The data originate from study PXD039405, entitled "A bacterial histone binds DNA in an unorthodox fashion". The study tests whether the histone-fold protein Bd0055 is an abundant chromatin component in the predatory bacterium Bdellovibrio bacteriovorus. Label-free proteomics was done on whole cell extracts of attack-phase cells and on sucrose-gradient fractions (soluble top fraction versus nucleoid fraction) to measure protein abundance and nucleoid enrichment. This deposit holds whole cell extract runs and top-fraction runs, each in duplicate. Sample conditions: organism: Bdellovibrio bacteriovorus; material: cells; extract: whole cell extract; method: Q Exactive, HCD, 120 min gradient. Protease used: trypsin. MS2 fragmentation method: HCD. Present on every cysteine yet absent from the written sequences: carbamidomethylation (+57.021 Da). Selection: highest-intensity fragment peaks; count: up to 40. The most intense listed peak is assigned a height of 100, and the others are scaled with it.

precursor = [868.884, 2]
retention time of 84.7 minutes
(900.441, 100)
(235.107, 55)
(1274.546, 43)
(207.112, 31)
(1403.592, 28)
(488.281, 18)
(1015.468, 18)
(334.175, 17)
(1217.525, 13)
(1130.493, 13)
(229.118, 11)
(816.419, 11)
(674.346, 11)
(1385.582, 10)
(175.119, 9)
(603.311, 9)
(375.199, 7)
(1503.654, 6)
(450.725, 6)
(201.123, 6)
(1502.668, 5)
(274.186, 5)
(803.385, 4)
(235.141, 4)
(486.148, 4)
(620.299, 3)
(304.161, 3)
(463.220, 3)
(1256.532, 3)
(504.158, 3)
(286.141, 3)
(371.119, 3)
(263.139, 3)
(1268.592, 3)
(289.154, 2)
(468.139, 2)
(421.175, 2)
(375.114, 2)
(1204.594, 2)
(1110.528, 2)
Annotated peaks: 175.119 [y1], 201.123 [int. VE-28], 207.112 [a2], 229.118 [int. VE], 235.107 [b2], 263.139 [int. YV], 286.141 [int. VEG], 304.161 [y2], 334.175 [b3], 375.114 [int. GSDD], 375.199 [y3], 450.725 [y8(2+)], 463.220 [b4], 488.281 [y4], 603.311 [y5], 674.346 [y6], 803.385 [y7], 900.441 [y8], 1015.468 [y9], 1130.493 [y10], 1217.525 [y11], 1256.532 [y12-18], 1274.546 [y12], 1385.582 [y13-18], 1403.592 [y13], 1502.668 [y14]
Proposed peptides:
* AYVEGSDDPEADLAER (firm)
Modifications: none
Chemical formula: C72H109N19O31
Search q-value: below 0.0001
Organism: Bdellovibrio bacteriovorus
Residues the ladder does not order: A1-Y2
Further peaks fit a co-eluting peptide: VLQEGTFM(ox)PVGATESR (2+), giving 620.299 [y6], 816.419 [y8], 1110.528 [y10], 1268.592 [y12]